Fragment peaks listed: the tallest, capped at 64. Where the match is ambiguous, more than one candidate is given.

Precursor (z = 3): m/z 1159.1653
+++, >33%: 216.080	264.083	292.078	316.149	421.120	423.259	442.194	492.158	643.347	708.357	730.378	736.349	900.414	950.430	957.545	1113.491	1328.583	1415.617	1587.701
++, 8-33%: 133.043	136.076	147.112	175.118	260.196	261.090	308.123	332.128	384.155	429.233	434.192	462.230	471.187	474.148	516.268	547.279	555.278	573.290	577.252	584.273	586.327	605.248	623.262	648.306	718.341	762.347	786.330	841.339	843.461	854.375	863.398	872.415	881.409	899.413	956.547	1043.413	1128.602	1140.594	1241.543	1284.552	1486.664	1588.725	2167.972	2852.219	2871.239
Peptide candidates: {"C[Carbamidomethyl]MEALGMESGEIHSDQITASSQYSTNWSAER": "99%"}
Calculated mass: 3474.4762 Da | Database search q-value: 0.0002 | Precursor neutral mass: 3474.474 Da | Order taken from the database: C1-M2, G6-I12, H13-I17, S28-E30
Fragment assignments: 421.120 -> b3, 950.430 -> y8, 1113.491 -> y9, 492.158 -> b4, 292.078 -> b2, 264.083 -> a2, 1328.583 -> y11, 1415.617 -> y12, 1587.701 -> y14, 1486.664 -> y13, 1241.543 -> y10, 175.118 -> y1, 2167.972 -> y19, 863.398 -> y7, 2871.239 -> y26, 462.230 -> y4, 136.076 -> imm(Y), 133.043 -> a1, 762.347 -> y6, 332.128 -> internal MEA, 648.306 -> y5, 261.090 -> internal ME, 474.148 -> b4-H2O

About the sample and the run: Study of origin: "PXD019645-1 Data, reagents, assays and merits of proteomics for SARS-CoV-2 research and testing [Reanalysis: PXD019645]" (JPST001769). Digestion protease: trypsin. Instrument | Orbitrap Fusion Lumos.